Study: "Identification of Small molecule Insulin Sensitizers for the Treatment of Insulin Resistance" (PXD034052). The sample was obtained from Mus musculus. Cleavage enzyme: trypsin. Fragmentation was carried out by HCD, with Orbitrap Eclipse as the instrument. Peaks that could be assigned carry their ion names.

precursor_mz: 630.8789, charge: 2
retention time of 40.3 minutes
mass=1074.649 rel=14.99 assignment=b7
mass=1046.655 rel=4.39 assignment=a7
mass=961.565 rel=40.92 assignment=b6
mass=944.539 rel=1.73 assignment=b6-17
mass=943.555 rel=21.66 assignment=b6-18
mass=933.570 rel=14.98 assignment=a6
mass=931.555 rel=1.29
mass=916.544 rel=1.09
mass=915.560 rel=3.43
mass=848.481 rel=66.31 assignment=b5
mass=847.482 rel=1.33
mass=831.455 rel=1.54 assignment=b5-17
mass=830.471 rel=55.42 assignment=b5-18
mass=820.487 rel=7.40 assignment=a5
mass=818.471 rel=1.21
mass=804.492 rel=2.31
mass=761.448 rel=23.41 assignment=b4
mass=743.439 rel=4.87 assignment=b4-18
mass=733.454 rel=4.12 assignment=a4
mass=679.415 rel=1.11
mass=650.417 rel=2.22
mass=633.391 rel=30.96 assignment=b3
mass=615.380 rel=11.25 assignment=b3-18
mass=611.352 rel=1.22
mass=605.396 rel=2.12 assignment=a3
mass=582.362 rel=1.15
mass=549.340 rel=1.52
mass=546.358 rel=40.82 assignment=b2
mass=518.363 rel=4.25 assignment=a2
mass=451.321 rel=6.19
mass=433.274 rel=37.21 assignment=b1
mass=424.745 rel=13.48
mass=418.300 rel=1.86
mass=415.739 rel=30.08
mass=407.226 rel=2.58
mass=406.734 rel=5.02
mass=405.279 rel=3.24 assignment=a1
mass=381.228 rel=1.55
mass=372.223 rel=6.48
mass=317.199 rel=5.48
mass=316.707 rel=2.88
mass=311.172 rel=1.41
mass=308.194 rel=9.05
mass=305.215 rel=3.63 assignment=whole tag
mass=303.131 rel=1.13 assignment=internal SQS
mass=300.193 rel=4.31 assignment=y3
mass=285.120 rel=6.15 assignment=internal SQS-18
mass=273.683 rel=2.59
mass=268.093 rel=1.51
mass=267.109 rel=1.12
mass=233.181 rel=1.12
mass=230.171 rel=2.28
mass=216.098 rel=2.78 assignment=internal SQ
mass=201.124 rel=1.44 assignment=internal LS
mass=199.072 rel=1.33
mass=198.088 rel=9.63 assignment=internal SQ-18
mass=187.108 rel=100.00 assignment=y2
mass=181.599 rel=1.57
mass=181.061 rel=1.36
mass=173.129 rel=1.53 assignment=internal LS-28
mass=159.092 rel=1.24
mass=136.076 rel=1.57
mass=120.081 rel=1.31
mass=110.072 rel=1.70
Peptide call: (tmtpro)-QLSQSLLPA (almost certain, 99%)
Molecular formula: C50[13C]7H98N12[15N]2O17
Intensity explained: 81%
Neutral mass: 1259.743 Da
Stretches of unproven order: P8-A9